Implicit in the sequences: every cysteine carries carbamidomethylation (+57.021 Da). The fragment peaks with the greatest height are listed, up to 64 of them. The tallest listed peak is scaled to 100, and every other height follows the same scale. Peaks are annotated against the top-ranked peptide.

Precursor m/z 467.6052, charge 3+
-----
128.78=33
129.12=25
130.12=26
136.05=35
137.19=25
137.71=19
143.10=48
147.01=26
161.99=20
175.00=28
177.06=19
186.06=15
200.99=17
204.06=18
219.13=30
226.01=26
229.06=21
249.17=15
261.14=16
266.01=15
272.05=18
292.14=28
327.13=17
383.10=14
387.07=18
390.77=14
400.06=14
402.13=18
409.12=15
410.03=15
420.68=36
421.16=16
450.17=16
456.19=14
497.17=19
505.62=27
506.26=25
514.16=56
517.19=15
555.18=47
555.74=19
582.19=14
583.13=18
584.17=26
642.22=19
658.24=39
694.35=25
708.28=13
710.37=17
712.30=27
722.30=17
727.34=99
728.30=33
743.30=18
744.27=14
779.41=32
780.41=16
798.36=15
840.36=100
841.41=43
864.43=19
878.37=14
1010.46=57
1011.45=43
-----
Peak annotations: y1 +K at 147.01; y2 +G at 204.06; y5 +PNV at 514.16; y7 +GR at 727.34; y8 +I at 840.36; y8^2 at 420.68; y10 +GI at 1010.46; y10^2 at 505.62; y11^2 +V at 555.18; b3 +SGF at 292.14; y2-18 at 186.06; y7 isotope at 728.30; y8 isotope at 841.41; y10 isotope at 1011.45
Interpretation: SGFVGIIGRPNVGK, probability 0.99
Modified residues: none
Calculated monoisotopic mass: 1399.7936 Da
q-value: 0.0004
From protein: GTPase Era (era, Q110F4)
Position in protein: 18-31
Species: Trichodesmium erythraeum
Order not shown by the fragments: S1-F3, G5-I6, G8-R9, P10-V12

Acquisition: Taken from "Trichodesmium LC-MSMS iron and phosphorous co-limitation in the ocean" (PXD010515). The sample analysed here came from Trichodesmium erythraeum IMS101. Experimental condition: strain: IMS101. Peptides were generated by digestion with trypsin. For these measurements the instrument was Orbitrap Fusion. Expect fragment mass errors of up to 0.5 m/z.